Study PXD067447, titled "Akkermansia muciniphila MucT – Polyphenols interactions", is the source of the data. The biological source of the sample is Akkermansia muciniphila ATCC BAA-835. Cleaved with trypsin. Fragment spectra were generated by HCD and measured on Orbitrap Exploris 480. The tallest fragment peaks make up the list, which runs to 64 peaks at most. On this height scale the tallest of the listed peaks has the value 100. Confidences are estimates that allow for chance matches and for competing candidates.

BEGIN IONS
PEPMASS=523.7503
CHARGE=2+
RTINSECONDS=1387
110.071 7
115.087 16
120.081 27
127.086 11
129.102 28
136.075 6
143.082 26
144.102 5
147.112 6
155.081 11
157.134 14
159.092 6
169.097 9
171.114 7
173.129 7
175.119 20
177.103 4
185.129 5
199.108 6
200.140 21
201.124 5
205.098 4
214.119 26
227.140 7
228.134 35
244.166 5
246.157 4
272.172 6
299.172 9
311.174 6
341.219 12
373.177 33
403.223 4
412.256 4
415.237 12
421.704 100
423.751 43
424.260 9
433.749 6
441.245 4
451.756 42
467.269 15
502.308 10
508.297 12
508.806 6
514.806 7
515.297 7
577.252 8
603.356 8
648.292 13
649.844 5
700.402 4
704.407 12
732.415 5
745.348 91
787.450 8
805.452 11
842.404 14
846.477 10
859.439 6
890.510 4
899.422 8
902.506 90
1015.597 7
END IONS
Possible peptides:
1) FGPPAC(+71.04)MPR (0.70)
Precursor neutral mass: 1045.486 Da
What each peak is:
120.081 immonium F
175.119 y1
177.103 a2
205.098 b2
272.172 y2
373.177 y6^2+
421.704 y7^2+
577.252 y4
648.292 y5
745.348 y6
842.404 y7
899.422 y8